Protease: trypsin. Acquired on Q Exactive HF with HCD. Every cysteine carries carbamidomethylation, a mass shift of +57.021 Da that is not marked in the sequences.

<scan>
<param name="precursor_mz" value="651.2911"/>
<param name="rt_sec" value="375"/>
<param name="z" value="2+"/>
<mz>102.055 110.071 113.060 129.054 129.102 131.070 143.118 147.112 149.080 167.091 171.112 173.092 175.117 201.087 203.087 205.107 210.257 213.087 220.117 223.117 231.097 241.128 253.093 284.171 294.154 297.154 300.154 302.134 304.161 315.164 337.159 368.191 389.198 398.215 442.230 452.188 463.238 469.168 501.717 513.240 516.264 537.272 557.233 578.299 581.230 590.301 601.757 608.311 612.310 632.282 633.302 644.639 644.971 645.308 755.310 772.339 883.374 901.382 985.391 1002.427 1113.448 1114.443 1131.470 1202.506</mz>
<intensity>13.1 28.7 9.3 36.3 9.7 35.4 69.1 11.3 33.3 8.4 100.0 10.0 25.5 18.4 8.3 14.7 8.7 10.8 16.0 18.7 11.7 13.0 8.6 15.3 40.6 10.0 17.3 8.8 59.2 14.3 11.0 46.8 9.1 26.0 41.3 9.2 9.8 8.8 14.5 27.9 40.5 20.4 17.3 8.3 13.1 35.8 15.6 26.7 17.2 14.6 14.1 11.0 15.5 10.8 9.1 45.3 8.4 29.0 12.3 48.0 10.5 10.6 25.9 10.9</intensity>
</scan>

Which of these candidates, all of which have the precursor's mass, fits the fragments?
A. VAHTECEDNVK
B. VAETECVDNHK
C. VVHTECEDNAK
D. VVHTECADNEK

B, VAETECVDNHK. Matched b and y ions stand at 5 for A, 14 for B, 3 for C and 3 for D.

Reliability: 0.99
Peak assignments: y1+ (147.112); y2+ (284.171); y3+ (398.215); y4+ (513.240); y5+ (612.310); y6+ (772.339); y7+ (901.382); y8+ (1002.427); y8++ (501.717); y9+ (1131.470); y10+ (1202.506); y10++ (601.757); b2+ (171.112); b3+ (300.154); y1-H2O+ (129.102); y6-NH3+ (755.310); y7-H2O+ (883.374); y9-NH3+ (1114.443); y9-H2O++ (557.233); a2+ (143.118); internal AE-CO (173.092); internal AE (201.087); internal ET-H2O (213.087); internal ET (231.097); internal AET (302.134); Imm-E (102.055); Imm-H (110.071)